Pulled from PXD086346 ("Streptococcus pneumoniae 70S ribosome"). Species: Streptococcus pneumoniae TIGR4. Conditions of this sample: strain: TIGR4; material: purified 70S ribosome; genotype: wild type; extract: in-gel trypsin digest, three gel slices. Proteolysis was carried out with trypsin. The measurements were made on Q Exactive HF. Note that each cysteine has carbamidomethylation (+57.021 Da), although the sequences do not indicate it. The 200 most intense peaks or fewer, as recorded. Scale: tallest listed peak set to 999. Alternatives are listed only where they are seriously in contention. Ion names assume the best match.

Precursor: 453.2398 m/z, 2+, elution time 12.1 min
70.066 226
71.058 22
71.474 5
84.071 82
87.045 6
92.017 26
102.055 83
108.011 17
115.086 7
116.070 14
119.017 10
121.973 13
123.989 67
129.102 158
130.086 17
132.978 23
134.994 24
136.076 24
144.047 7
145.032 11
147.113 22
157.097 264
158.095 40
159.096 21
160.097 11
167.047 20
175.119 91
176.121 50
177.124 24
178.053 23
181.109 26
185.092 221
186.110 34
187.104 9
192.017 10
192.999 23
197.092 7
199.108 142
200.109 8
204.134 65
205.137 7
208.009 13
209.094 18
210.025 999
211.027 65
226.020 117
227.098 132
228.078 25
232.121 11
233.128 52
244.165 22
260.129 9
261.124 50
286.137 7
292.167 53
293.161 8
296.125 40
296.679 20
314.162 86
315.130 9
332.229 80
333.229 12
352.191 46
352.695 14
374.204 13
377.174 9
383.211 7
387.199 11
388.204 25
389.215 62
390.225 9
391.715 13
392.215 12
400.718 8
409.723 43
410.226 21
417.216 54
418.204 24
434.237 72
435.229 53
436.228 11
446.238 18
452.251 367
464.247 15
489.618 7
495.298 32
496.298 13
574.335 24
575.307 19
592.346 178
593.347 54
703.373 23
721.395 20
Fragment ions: 147.11 y1, 204.13 y2, 332.23 y3, 495.30 y4, 592.35 y5, 296.68 y5^2, 721.40 y6, 409.72 y7^2, 185.09 b2, 129.10 y1-H2O, 130.09 y1-NH3, 703.37 y6-H2O, 352.19 y6-H2O^2, 400.72 y7-H2O^2, 296.13 b3-H2O, 157.10 a2, 286.14 a3, 446.24 int. PYKG, 70.07 Imm-P, 102.06 Imm-E, 136.08 Imm-Y, 205.14 y2 13C, 333.23 y3 13C, 352.70 y6-H2O^2 13C, 410.23 y7^2 13C, 496.30 y4 13C, 593.35 y5 13C
Peptide call: SPEPYKGK, probability 99%
Modified residues: none; Mass error: -0.4 ppm; Backbone bonds with an ion: 7 of 7; From protein: Large ribosomal subunit protein uL6 (rplF, Q97SU7); Species: Streptococcus pneumoniae; Precursor neutral mass: 904.465 Da